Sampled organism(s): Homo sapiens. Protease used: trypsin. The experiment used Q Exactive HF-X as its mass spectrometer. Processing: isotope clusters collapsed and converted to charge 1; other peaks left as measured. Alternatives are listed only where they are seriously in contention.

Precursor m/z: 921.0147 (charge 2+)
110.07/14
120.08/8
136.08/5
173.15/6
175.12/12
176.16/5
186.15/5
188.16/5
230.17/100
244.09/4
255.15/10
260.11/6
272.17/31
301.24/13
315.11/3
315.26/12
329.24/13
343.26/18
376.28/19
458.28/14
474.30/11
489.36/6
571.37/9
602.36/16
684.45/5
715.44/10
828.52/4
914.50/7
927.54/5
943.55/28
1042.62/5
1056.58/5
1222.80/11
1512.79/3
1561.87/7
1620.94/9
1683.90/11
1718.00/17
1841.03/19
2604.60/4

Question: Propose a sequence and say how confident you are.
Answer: {"[+229.1629]-VELLQDELALSEPR": 0.99}

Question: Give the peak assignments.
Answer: 175.12 y1; 230.17 intact tag; 255.15 y2-NH3; 272.17 y2; 301.24 a1; 329.24 b1; 458.28 b2; 571.37 b3; 684.45 b4; 914.50 y8; 927.54 b6; 1056.58 b7; 1512.79 y13; 1841.03 precursor